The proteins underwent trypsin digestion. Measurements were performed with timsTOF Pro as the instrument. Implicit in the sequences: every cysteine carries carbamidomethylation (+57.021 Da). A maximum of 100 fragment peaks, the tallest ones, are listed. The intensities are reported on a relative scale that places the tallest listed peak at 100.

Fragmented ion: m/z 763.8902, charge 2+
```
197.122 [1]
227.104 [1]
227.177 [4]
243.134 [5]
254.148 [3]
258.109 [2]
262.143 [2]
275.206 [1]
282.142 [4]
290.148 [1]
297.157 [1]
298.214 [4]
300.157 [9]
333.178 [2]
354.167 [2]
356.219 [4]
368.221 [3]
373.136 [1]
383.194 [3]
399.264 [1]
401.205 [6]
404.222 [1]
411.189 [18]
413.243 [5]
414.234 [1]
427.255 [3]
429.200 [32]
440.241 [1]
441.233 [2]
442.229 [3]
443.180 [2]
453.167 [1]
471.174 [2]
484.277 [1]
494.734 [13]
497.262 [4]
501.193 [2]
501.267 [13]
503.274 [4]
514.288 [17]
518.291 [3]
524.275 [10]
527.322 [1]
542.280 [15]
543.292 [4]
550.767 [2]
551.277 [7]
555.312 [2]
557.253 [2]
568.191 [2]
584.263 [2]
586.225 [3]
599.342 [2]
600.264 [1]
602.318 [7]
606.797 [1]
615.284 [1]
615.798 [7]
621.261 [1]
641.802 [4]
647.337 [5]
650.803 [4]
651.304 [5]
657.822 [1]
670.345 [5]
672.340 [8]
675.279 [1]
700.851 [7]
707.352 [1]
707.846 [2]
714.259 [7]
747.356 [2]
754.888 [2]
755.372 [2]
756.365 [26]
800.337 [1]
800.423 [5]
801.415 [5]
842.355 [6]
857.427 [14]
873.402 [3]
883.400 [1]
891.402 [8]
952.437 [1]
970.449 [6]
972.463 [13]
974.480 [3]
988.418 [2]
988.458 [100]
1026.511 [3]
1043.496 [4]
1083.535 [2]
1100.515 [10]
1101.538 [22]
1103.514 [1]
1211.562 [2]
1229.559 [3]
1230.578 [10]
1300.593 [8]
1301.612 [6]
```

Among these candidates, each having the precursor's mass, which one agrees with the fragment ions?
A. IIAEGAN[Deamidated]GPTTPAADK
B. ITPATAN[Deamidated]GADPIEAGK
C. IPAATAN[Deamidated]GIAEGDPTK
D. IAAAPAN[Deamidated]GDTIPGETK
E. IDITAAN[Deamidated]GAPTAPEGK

Answer: A
Matching the b and y ions to the spectrum gives 23 for A, 9 for B, 1 for C, 3 for D and 6 for E.

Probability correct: 99%
Fragment annotation: 262.143 -> y2, 333.178 -> y3, 404.222 -> y4, 501.267 -> y5, 602.318 -> y6, 800.423 -> y8, 857.427 -> y9, 972.463 -> y10, 1043.496 -> y11, 1100.515 -> y12, 550.767 -> y12++, 1229.559 -> y13, 615.284 -> y13++, 1300.593 -> y14, 650.803 -> y14++, 707.352 -> y15++, 227.177 -> b2, 298.214 -> b3, 427.255 -> b4, 484.277 -> b5, 555.312 -> b6, 670.345 -> b7, 1026.511 -> b11, 1211.562 -> y13-H2O, 641.802 -> y14-H2O++, 527.322 -> a6, 754.888 -> parent-H2O++, 755.372 -> parent-NH3++, 258.109 -> int. AEG, 300.157 -> int. PTT, 373.136 -> int. EGAN[Deamidated], 651.304 -> y14++ M+1